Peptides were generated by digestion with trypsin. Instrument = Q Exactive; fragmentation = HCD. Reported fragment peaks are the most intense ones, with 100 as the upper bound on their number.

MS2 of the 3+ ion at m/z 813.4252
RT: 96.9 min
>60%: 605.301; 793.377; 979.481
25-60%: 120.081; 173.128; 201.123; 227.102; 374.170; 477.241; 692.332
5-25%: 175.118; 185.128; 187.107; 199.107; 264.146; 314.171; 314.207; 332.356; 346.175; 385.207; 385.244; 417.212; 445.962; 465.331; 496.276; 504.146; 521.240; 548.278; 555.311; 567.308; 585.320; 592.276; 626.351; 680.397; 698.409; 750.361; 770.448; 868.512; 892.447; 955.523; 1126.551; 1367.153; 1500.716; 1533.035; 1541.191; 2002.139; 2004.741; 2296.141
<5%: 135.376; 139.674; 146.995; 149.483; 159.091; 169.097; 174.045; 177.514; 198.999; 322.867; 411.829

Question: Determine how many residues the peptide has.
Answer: A total of 25 residues.

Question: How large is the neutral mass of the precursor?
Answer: 2437.254 Da, calculated as (m/z − 1.00728) × 3.

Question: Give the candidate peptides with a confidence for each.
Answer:
- TVIAELAAVAPEFFSVTSGAGGSTR 95%

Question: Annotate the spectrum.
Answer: imm F at 120.081, int(AP) at 169.097, a2 at 173.128, y1 at 175.118, int(IA) at 185.128, int(SV) at 187.107, int(PE-CO) at 199.107, b2 at 201.123, int(PE) at 227.102, int(IAE) at 314.171, b3 at 314.207, y3-NH3 at 346.175, int(PEF) at 374.170, int(AELA) at 385.207, b4 at 385.244, y5 at 477.241, b5-H2O at 496.276, int(PEFF) at 521.240, y6 at 548.278, y7 at 605.301, b7-H2O at 680.397, y8 at 692.332, b7 at 698.409, y15++ at 750.361, y9 at 793.377, b9 at 868.512, y10 at 892.447, y11 at 979.481, y12 at 1126.551

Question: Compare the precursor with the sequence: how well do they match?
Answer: m/z (calc) = 813.4236; error = +2.0 ppm.

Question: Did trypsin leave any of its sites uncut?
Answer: The peptide contains none.

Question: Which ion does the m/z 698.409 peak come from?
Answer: What appears at m/z 698.409 is b7, namely the first 7 residues (TVIAELA), charge 1+.

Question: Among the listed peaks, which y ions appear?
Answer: y1, y5, y6, y7, y8, y9, y10, y11, y12 and y15.